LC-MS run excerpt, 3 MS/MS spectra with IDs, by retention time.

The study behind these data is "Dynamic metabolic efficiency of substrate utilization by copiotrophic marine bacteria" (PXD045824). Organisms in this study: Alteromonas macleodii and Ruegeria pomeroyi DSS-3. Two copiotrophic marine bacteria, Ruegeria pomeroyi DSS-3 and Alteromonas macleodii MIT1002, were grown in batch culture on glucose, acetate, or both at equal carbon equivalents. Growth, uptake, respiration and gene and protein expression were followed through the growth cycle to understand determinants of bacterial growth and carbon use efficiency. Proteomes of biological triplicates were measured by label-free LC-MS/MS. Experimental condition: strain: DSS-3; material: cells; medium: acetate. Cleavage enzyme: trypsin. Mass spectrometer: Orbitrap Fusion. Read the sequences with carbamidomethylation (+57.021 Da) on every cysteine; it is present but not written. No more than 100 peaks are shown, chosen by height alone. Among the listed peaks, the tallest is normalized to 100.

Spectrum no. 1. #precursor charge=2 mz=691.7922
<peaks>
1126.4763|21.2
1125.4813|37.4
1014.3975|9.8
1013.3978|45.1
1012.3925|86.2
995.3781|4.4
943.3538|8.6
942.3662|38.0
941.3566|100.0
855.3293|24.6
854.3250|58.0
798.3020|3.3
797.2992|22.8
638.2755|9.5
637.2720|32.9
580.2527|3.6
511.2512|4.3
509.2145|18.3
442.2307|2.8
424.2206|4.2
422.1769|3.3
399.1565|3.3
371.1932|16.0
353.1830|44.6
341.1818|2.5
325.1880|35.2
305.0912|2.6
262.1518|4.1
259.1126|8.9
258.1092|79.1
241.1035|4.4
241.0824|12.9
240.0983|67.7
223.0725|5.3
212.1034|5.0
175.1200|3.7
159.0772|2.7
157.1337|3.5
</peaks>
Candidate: EQIASGCGASCSR
Conf.: 99%
Other possibilities: n/a
Mods: only the fixed ones
Bond coverage: 10 of 12
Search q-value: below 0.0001
Species: Ruegeria pomeroyi
Identified fragments: {"175.1200": "y1", "262.1518": "y2", "509.2145": "y4", "580.2527": "y5", "637.2720": "y6", "797.2992": "y7", "399.1565": "y7^2+", "854.3250": "y8", "941.3566": "y9", "1012.3925": "y10", "1125.4813": "y11", "258.1092": "b2", "371.1932": "b3", "442.2307": "b4", "995.3781": "y10-17", "240.0983": "b2-18", "241.0824": "b2-17", "353.1830": "b3-18", "424.2206": "b4-18", "511.2512": "b5-18", "159.0772": "internal AS", "305.0912": "internal SGC", "241.1035": "b2-18 13C", "259.1126": "b2 13C", "638.2755": "y6 13C", "798.3020": "y7 13C", "855.3293": "y8 13C", "942.3662": "y9 13C", "1013.3978": "y10 13C", "1014.3975": "y10 13C2", "1126.4763": "y11 13C"}

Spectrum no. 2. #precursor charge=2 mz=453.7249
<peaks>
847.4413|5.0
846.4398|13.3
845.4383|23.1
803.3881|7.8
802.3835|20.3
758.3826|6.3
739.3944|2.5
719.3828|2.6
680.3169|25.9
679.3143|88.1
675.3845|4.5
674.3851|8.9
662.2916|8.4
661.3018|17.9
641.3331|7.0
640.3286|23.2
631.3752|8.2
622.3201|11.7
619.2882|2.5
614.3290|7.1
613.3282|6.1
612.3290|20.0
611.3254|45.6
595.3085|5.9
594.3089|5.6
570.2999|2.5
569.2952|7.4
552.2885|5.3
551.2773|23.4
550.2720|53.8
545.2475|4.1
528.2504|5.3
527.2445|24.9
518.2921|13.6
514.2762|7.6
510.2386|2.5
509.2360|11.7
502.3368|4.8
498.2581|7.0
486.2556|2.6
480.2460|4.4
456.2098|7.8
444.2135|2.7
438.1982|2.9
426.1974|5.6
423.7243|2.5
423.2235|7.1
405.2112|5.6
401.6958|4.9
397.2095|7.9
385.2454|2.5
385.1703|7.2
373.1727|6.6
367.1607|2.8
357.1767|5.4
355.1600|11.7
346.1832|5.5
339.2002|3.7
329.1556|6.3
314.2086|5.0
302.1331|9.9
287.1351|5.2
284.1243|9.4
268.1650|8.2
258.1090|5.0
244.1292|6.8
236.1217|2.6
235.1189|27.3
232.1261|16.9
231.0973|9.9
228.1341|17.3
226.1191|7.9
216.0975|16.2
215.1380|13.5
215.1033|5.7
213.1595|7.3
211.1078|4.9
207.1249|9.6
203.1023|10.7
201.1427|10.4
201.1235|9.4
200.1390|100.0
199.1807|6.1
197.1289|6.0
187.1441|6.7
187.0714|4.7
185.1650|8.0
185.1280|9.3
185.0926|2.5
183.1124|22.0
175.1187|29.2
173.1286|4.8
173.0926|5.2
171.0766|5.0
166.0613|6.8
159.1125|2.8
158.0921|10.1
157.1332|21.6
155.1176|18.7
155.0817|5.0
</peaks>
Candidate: NIEGFNGR
Conf.: 99%
Other possibilities: n/a
Mods: none
Bond coverage: 4 of 7
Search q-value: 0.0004
Species: Ruegeria pomeroyi
Identified fragments: {"175.1187": "y1", "346.1832": "y3", "550.2720": "y5", "679.3143": "y6", "228.1341": "b2", "357.1767": "b3", "158.0921": "y1-17", "329.1556": "y3-17", "661.3018": "y6-18", "662.2916": "y6-17", "211.1078": "b2-17", "200.1390": "a2", "201.1427": "a2 13C", "551.2773": "y5 13C", "680.3169": "y6 13C"}

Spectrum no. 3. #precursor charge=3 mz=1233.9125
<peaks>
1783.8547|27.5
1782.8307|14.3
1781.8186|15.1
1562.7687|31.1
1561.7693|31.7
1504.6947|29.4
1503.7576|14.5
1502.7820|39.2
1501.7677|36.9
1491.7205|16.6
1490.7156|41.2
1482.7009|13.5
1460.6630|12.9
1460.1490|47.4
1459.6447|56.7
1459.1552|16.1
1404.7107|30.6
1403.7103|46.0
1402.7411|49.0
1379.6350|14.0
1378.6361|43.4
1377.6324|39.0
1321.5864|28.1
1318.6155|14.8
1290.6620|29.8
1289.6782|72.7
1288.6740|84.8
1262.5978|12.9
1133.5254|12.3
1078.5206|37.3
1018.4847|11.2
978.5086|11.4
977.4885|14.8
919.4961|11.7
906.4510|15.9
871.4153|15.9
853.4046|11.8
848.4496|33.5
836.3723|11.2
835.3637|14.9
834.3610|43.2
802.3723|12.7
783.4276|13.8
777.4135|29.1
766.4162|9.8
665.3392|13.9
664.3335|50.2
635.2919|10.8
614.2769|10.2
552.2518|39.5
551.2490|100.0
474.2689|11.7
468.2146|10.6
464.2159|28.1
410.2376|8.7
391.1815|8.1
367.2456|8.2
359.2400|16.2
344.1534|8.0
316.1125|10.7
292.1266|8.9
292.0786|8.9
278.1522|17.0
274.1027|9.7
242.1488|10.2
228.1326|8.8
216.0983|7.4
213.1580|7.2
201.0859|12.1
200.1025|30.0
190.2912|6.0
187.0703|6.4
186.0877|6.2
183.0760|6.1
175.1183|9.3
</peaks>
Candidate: AGENLETGVFNMGLAEEGVGYALDDNNAALISGEMK
Conf.: 90%
Other possibilities: n/a
Mods: none
Bond coverage: 16 of 35
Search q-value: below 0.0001
Species: Ruegeria pomeroyi
Identified fragments: {"278.1522": "y2", "464.2159": "y4", "551.2490": "y5", "664.3335": "y6", "777.4135": "y7", "848.4496": "y8", "919.4961": "y9", "1262.5978": "y12", "1377.6324": "y13", "1490.7156": "y14", "1561.7693": "y15", "1781.8186": "y17", "614.2769": "b6", "871.4153": "b9", "1018.4847": "b10", "1504.6947": "b15", "468.2146": "b5-17", "853.4046": "b9-18", "242.1488": "internal GLA", "274.1027": "internal SGE", "292.1266": "internal GYA", "316.1125": "internal EEG", "552.2518": "y5 13C", "665.3392": "y6 13C", "1378.6361": "y13 13C", "1379.6350": "y13 13C2", "1491.7205": "y14 13C", "1562.7687": "y15 13C", "1782.8307": "y17 13C"}
Further peaks fit a co-eluting peptide: AQMCIPLRPDISDEDGSAQIVNPLTAMAMVDIAR [z=3] - y1 175.1183, b2 200.1025, y3 359.2400, y4 474.2689, y8 906.4510, y9 977.4885, y12 1288.6740